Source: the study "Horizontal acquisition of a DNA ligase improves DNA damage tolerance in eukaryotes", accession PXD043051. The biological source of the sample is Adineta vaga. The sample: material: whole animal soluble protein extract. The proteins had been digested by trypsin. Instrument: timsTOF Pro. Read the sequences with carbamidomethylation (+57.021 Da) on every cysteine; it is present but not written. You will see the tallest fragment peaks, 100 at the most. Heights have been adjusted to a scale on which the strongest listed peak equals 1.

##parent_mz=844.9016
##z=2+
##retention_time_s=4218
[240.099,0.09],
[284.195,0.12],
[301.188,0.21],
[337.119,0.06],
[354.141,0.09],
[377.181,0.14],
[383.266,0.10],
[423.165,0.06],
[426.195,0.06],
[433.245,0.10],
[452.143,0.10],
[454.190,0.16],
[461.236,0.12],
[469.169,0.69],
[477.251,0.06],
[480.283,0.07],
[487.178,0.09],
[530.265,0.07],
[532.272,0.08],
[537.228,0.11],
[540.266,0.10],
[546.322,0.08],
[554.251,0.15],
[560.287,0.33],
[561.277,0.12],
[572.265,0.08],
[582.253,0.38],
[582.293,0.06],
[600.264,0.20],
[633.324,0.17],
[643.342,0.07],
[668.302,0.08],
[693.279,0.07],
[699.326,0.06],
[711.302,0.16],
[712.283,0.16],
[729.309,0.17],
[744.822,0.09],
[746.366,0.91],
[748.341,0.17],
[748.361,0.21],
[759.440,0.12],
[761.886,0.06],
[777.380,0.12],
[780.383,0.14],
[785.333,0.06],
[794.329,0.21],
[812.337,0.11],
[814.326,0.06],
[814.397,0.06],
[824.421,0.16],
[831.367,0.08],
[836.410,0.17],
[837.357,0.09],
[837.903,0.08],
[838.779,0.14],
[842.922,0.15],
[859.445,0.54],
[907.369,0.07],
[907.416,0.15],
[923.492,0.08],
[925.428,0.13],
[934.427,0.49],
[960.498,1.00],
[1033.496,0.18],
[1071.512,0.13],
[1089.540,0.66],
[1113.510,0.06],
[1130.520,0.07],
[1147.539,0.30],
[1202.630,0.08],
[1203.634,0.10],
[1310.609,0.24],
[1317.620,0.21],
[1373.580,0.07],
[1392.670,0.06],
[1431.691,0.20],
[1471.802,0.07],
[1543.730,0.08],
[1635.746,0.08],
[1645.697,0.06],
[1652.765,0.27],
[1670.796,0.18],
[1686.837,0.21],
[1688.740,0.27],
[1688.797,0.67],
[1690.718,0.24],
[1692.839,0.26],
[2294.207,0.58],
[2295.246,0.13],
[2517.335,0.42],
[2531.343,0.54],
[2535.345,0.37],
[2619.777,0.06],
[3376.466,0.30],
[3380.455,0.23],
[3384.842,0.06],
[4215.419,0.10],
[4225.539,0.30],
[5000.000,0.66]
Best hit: EQNDLETLWCVGPK
Estimated confidence: 99%
Modified residues: only the fixed ones; Calculated mass: 1687.7876 Da; Explained intensity: 38%; Measured neutral mass: 1687.789 Da
Assignments: 960.498 (y8), 746.366 (y6), 469.169 (b4-H2O), 1688.797 (prec), 1089.540 (y9), 859.445 (y7), 582.253 (b5-H2O), 560.287 (y5), 301.188 (y3), 600.264 (b5), 1431.691 (y12), 729.309 (b6), 711.302 (b6-H2O), 712.283 (b6-NH3), 780.383 (y13(2+)), 925.428 (b8-H2O), 812.337 (b7-H2O), 1203.634 (y10 isotope), 487.178 (b4), 354.141 (b3-H2O), 240.099 (b2-H2O), 1202.630 (y10), 572.265 (a5), 530.265 (internal-ETLW)